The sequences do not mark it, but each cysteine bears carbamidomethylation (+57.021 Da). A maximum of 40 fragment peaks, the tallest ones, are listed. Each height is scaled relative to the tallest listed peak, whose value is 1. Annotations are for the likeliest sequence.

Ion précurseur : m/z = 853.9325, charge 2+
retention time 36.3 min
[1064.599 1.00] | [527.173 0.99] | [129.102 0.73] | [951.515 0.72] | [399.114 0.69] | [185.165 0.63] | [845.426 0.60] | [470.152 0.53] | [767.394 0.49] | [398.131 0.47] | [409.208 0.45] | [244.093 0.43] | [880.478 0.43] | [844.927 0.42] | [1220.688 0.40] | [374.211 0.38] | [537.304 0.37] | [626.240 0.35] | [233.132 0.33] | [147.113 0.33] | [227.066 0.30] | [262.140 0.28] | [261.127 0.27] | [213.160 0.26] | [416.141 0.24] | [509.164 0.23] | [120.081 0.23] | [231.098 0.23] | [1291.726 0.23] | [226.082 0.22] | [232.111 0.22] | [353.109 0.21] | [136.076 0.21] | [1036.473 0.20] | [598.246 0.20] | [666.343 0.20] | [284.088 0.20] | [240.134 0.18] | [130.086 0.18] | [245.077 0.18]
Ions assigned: y1 +K (147.113) | y2 +D (262.140) | y3 +F (409.208) | y4 +K (537.304) | y5 +E (666.343) | y6 +T (767.394) | y7 +L (880.478) | y8 +A (951.515) | y9 +L (1064.599) | y11 +GV (1220.688) | y12 +A (1291.726) | b2 +QD (244.093) | b4 +GD (416.141) | y1-H2O (129.102) | y1-NH3 (130.086) | b2-H2O (226.082) | b2-NH3 (227.066) | b3-NH3 (284.088) | b4-H2O (398.131) | b4-NH3 (399.114) | b5-NH3 (470.152) | b6-NH3 (527.173) | b7-NH3 (626.240) | prec-H2O²⁺ (844.927) | prec-NH3²⁺ (845.426) | internal VL-CO (185.165) | internal VL (213.160) | internal TE (231.098) | F immonium (120.081)
Best match: QDGDAGVLALTEKFDK (confidence 0.99)
Molecular formula: C74H119N19O27 | Calculated monoisotopic mass: 1705.8523 Da | Explained intensity: 83% | Cleavages seen: 12 of 15 | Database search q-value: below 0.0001 | Source protein: Histidinol dehydrogenase (hisD, B6EJ88) | Location: 42-57 | Order taken from the database: Q1-D2, G3-D4, G6-V7

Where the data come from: Sample species: Aliivibrio salmonicida LFI1238. The sample: strain: LFI1238; medium: minimal medium with 1% beta-chitin as sole carbon source; time: mid-exponential phase. Enzyme used for proteolysis: trypsin. Fragment spectra were generated by HCD and measured on Q Exactive.